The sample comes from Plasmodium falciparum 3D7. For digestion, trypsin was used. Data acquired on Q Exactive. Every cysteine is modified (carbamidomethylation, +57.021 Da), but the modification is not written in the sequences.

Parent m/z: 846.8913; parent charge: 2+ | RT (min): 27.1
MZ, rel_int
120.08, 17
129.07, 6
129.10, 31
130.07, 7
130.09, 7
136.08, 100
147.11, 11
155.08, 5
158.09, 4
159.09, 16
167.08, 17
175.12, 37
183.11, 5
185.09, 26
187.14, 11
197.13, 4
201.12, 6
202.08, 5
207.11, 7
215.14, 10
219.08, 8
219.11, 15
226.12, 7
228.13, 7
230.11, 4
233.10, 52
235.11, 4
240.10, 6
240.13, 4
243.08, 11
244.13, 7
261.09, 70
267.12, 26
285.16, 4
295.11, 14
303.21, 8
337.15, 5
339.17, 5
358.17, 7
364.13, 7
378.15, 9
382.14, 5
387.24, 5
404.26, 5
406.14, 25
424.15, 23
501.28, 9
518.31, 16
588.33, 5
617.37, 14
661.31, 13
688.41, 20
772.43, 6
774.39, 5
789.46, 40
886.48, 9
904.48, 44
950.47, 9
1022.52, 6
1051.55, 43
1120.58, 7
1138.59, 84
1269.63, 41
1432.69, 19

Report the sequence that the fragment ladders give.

The precursor at m/z 846.8913, charge 2+, has a neutral mass of 1691.768 Da.

y series from the C-terminal end, starting value H2O + H+ (19.018):
y1 175.12: +156.10 = R
y2 303.21: +128.09 = K
y3 404.26: +101.05 = T
y4 518.31: +114.05 = N
y5 617.37: +99.06 = V
y6 688.41: +71.04 = A
y7 789.46: +101.05 = T
y8 904.48: +115.02 = D
y9 1051.55: +147.07 = F
y10 1138.59: +87.04 = S
y11 1269.63: +131.04 = M
y12 1432.69: +163.06 = Y
Delta mass, final y ion to intact peptide (MH+): 260.09 = a gap that may be E + M (this step gives no order)

b series, N-terminal end first, starting from the mass of a proton (1.007):
b2 261.09: +260.08 = a gap that may be E + M (this step gives no order)
b3 424.15: +163.06 = Y

What the steps support is <gap 260.08>YMSFDTAVNTKR; they leave the rest open.

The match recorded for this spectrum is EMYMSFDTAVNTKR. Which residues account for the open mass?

The gap of 260.08 is EM, calculated 260.083.
Whole peptide: calculated 1691.765 Da, measured 1691.768.

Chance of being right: 99%
Ions assigned:
imm. F: 120.08
imm. Y: 136.08
y1-NH3: 158.09
y1: 175.12
SF-CO internal: 207.11
MS internal: 219.08
a2: 233.10
SF internal: 235.11
b2-H2O: 243.08
b2: 261.09
MY-CO internal: 267.12
AVN internal: 285.16
MY internal: 295.11
y2: 303.21
YMS-H2O internal: 364.13
YMS internal: 382.14
y3-NH3: 387.24
y3: 404.26
b3-H2O: 406.14
b3: 424.15
y4-NH3: 501.28
y4: 518.31
y5: 617.37
y6: 688.41
y7-NH3: 772.43
y7: 789.46
y8-H2O: 886.48
y8: 904.48
y9: 1051.55
y10-H2O: 1120.58
y10: 1138.59
y11: 1269.63
y12: 1432.69